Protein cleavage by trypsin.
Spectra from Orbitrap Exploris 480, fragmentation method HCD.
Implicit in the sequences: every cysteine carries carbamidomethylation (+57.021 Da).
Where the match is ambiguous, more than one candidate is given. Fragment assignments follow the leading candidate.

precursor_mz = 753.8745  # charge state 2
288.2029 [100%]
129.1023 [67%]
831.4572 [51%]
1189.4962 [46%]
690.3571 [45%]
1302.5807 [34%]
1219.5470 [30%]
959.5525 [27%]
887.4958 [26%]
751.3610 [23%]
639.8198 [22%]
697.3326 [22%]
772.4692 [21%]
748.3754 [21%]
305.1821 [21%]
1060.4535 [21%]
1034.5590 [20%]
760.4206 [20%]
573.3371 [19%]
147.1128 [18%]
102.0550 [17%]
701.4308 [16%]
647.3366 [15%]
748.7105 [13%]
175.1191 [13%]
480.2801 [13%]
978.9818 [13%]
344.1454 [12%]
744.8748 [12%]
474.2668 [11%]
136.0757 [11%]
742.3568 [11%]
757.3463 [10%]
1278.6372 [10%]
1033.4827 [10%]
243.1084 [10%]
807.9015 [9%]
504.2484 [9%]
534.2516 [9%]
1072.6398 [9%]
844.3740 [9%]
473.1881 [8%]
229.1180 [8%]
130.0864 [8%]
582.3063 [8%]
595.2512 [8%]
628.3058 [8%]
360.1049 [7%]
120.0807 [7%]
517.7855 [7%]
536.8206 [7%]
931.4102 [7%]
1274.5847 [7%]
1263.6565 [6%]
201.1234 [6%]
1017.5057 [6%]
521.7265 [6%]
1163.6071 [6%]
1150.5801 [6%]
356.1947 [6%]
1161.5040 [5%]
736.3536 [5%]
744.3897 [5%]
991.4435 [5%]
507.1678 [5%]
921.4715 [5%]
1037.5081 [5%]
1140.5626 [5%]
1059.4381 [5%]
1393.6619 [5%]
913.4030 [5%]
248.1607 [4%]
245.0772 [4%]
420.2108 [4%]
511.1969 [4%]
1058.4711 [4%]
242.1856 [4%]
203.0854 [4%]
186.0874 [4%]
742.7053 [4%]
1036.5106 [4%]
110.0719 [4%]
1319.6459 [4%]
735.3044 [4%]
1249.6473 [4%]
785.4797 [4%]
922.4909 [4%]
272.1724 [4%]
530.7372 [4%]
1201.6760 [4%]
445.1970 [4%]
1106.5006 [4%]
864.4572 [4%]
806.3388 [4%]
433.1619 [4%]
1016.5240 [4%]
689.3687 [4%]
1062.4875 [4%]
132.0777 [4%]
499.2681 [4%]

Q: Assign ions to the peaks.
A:
mz,ion
102.06,imm E
120.08,imm F
175.12,y1+
201.12,a2+
229.12,b2+
288.20,y2+
344.15,b3+
360.10,internal DDE
473.19,b4+
474.27,y4+
517.79,y9++
573.34,y5+
582.31,y10++
639.82,y11++
697.33,y12++
701.43,y6+
744.87,precursor-H2O++
772.47,y7+
887.50,y8+
1033.48,b9+
1034.56,y9+
1163.61,y10+
1219.55,b11+
1278.64,y11+
1393.66,y12+

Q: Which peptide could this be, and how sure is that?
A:
* IDDEFDAKVADLR: 99%

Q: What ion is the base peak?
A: m/z 288.2029 is identified as y2+, representing the last 2 residues (LR), charge 1+.

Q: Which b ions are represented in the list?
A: b2, b3, b4, b9 and b11.